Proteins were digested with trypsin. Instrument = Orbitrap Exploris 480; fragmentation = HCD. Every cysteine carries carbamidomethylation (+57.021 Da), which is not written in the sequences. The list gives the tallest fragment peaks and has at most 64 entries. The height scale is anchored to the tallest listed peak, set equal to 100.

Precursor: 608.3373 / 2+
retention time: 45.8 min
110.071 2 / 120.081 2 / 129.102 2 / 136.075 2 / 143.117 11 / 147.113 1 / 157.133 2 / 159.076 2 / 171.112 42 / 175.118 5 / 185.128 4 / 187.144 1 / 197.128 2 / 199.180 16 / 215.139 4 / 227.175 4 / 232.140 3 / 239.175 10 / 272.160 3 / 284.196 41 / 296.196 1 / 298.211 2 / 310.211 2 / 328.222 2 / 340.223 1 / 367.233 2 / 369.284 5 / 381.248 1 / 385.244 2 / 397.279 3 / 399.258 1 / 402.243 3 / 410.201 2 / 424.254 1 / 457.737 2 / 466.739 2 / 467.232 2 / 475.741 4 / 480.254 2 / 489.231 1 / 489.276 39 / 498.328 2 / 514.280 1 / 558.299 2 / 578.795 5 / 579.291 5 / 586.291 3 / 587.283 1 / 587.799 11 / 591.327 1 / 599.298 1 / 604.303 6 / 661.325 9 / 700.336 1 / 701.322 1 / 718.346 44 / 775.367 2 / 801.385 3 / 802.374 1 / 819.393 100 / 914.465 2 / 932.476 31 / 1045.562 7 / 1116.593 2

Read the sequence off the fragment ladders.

From precursor m/z 608.3373 and charge 2+, the neutral mass comes to 1214.660 Da.

Starting from water plus a proton (19.018), the y series reads from the C-terminus:
y1 175.118: +156.100 = R
y2 232.140: +57.022 = G
y4 402.243: +170.103 = possibly A + V, or G + L/I
y5 489.276: +87.033 = S
y6 604.303: +115.027 = D
y7 661.325: +57.022 = G
y8 718.346: +57.021 = G
y9 819.393: +101.047 = T
y10 932.476: +113.083 = L/I
y11 1045.562: +113.086 = L/I
y12 1116.593: +71.031 = A
Gap between the last y ion and the whole peptide (MH+): 99.07 = V

The b ladder begins at 1.007 (a proton) and is read from the N-terminus:
b2 171.112: +170.105 = possibly A + V, or G + L/I
b3 284.196: +113.084 = L/I
b4 397.279: +113.083 = L/I
b5 498.328: +101.049 = T

The steps fix VALLTGGDS[gap 170.103]GR, where a mass stands for residues that they leave open. Mass does not tell L from I, so L stands for either.

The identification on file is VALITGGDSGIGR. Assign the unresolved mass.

GI accounts for the 170.103 gap (calc. 170.106).
Total: 1214.662 Da calculated, 1214.660 Da from the precursor.

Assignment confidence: high, 99%
Annotated peaks:
mz,ion
175.118,y1
232.140,y2
402.243,y4
489.276,y5
604.303,y6
661.325,y7
718.346,y8
819.393,y9
410.201,y9++
932.476,y10
466.739,y10++
1045.562,y11
1116.593,y12
171.112,b2
284.196,b3
397.279,b4
498.328,b5
586.291,y6-H2O
700.336,y8-H2O
701.322,y8-NH3
801.385,y9-H2O
802.374,y9-NH3
914.465,y10-H2O
457.737,y10-H2O++
514.280,y11-H2O++
143.117,a2
369.284,a4
157.133,internal AL-CO
159.076,internal TG
185.128,internal AL
187.144,internal IT-CO
197.128,internal IT-H2O
199.180,internal LI-CO
215.139,internal IT
227.175,internal LI
272.160,internal ITG
298.211,internal ALI
310.211,internal LIT-H2O
328.222,internal LIT
385.244,internal LITG
399.258,internal ALIT